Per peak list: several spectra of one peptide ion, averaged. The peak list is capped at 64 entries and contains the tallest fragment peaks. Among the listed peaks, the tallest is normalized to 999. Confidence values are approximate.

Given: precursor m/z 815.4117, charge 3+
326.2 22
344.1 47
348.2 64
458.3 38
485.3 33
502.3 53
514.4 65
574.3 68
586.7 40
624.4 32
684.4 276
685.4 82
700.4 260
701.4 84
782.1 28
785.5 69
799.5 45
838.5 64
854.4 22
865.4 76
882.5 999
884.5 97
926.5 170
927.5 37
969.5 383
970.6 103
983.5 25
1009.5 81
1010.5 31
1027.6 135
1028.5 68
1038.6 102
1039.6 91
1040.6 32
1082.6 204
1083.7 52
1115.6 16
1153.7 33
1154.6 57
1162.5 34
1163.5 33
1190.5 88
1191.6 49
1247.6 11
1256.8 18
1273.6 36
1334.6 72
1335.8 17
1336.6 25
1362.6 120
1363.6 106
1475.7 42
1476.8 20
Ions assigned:
* 684.4 = y6
* 785.5 = y7 +T
* 882.5 = y8 +P
* 969.5 = y9 +S
* 485.3 = y9++
* 1082.6 = y10 +L
* 1153.7 = y11 +A
* 458.3 = b3 +WRD
* 926.5 = b7
* 1027.6 = b8 +T
* 514.4 = b8++
* 1190.5 = b9 +Y
* 1362.6 = b11 +TA
* 1475.7 = b12 +L
* 782.1 = b13++ +S
* 865.4 = y8-NH3
* 326.2 = b2-NH3
* 1009.5 = b8-H2O
* 1273.6 = b10-H2O
* 700.4 = b5 or y13-H2O++
* 685.4 = y6 isotope
* 927.5 = b7 isotope
* 970.6 = y9 isotope
* 1028.5 = b8 isotope
* 1083.7 = y10 isotope
* 1191.6 = b9 isotope
* 1363.6 = b11 isotope
* 1476.8 = b12 isotope
Proposed peptides:
  WRDELPETYTALSPTPLNNAR	99%
Mods: none
Calculated mass: 2443.2132 Da
Cleavages seen: 10 of 20
Stretches of unproven order: W1-D3, E4-E7, P16-R21

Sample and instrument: The specimen is from Escherichia coli. Spectra were acquired by HCD fragmentation. Fragments were measured at unit resolution, so match them within 0.5 m/z.